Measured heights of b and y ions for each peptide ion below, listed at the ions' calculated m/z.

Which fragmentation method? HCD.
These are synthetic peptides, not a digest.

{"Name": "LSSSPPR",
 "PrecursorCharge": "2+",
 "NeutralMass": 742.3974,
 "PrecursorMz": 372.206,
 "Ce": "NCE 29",
 "mz": [630.321, 543.289, 272.148, 201.123, 175.119],
 "intensity": [10, 61, 100, 9, 3],
 "ion": ["y6", "y5", "y5 2+", "b2", "y1"]}

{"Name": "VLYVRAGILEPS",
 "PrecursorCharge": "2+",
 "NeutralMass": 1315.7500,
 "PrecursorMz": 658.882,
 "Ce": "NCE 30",
 "mz": [1114.662, 1104.605, 985.619, 941.541, 872.535, 842.473, 759.451, 631.393, 376.223, 332.145, 213.160, 203.103, 106.050],
 "intensity": [69, 11, 14, 3, 10, 3, 2, 2, 2, 2, 8, 100, 4],
 "ion": ["b10", "y10", "b9", "y9", "b8", "y8", "b7", "b5", "b3", "y3", "b2", "y2", "y1"]}

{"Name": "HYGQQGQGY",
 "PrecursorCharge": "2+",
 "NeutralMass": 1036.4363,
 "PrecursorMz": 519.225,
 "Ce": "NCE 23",
 "mz": [856.370, 799.348, 671.290, 614.268, 552.241, 486.210, 428.688, 424.183, 400.178, 367.161, 358.151, 336.148, 307.638, 301.130, 239.103, 182.081],
 "intensity": [38, 100, 18, 40, 6, 18, 29, 10, 11, 5, 1, 8, 2, 2, 81, 33],
 "ion": ["b8", "b7", "b6", "b5", "y5", "b4", "b8 2+", "y4", "b7 2+", "y3", "b3", "b6 2+", "b5 2+", "b2", "y2", "y1"]}

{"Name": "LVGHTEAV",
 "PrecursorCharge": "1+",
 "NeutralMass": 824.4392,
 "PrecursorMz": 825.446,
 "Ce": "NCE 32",
 "mz": [712.362, 708.367, 637.330, 613.294, 556.273, 508.288, 419.214, 407.240],
 "intensity": [14, 82, 97, 66, 35, 100, 14, 94],
 "ion": ["y7", "b7", "b6", "y6", "y5", "b5", "y4", "b4"]}

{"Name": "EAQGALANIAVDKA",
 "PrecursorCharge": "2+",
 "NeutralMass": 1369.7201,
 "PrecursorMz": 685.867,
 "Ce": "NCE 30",
 "mz": [1042.589, 985.568, 914.531, 801.446, 730.409, 641.325, 585.828, 570.288, 457.204, 386.167, 329.146, 201.087],
 "intensity": [51, 18, 70, 100, 78, 42, 6, 25, 34, 19, 28, 15],
 "ion": ["y11", "y10", "y9", "y8", "y7", "b7", "y12 2+", "b6", "b5", "b4", "b3", "b2"]}

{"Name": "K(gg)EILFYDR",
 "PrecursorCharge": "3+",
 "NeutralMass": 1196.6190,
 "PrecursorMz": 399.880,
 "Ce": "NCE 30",
 "mz": [955.488, 826.446, 713.362, 600.278, 598.356, 485.272, 453.209, 372.188, 357.184, 300.642, 290.146, 243.140, 227.108, 175.119],
 "intensity": [1, 4, 30, 100, 14, 55, 66, 25, 2, 5, 16, 1, 2, 43],
 "ion": ["y7", "y6", "y5", "y4", "b4", "b3", "y3", "b2", "y5 2+", "y4 2+", "y2", "b3 2+", "y3 2+", "y1"]}

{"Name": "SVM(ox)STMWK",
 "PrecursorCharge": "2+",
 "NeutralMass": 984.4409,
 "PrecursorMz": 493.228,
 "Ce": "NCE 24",
 "mz": [799.348, 652.312, 565.280, 464.233, 449.712, 400.177, 334.143, 333.192, 187.108, 147.113],
 "intensity": [100, 29, 4, 4, 8, 22, 6, 8, 34, 8],
 "ion": ["y6", "y5", "y4", "y3", "y7 2+", "y6 2+", "b3", "y2", "b2", "y1"]}

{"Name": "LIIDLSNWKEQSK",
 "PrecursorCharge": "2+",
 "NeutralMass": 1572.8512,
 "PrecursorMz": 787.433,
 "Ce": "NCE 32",
 "mz": [1347.690, 1234.606, 1212.662, 1119.579, 1006.495, 919.463, 805.420, 730.891, 674.349, 619.341, 617.807, 560.293, 542.313, 503.751, 491.246, 455.286, 362.203, 340.259, 234.145, 227.175, 147.113],
 "intensity": [52, 49, 7, 29, 56, 20, 17, 9, 46, 23, 19, 22, 4, 10, 15, 27, 11, 7, 13, 100, 19],
 "ion": ["y11", "y10", "b10", "y9", "y8", "y7", "y6", "y12 2+", "y11 2+", "y5", "y10 2+", "y9 2+", "b9 2+", "y8 2+", "y4", "b4", "y3", "b3", "y2", "b2", "y1"]}

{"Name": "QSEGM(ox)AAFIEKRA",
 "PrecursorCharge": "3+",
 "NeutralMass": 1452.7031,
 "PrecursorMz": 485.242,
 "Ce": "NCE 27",
 "mz": [905.520, 834.483, 763.446, 691.272, 663.330, 620.234, 619.814, 616.378, 555.292, 549.197, 526.781, 503.294, 453.264, 417.745, 382.227, 374.251, 308.692, 252.150, 246.156, 216.098, 187.629],
 "intensity": [4, 8, 36, 2, 26, 4, 30, 34, 100, 2, 23, 38, 72, 28, 26, 17, 13, 2, 2, 6, 4],
 "ion": ["y8", "y7", "y6", "b7", "y12 2+", "b6", "y11 2+", "y5", "y10 2+", "b5", "y9 2+", "y4", "y8 2+", "y7 2+", "y6 2+", "y3", "y5 2+", "y4 2+", "y2", "b2", "y3 2+"]}

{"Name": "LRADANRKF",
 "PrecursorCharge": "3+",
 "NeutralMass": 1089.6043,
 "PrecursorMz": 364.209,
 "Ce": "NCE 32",
 "mz": [635.362, 564.325, 527.294, 463.270, 456.257, 450.282, 341.230, 294.181, 270.192, 166.086],
 "intensity": [17, 19, 16, 21, 100, 12, 46, 11, 41, 45],
 "ion": ["y5", "y4", "b5", "b8 2+", "b4", "y3", "b3", "y2", "b2", "y1"]}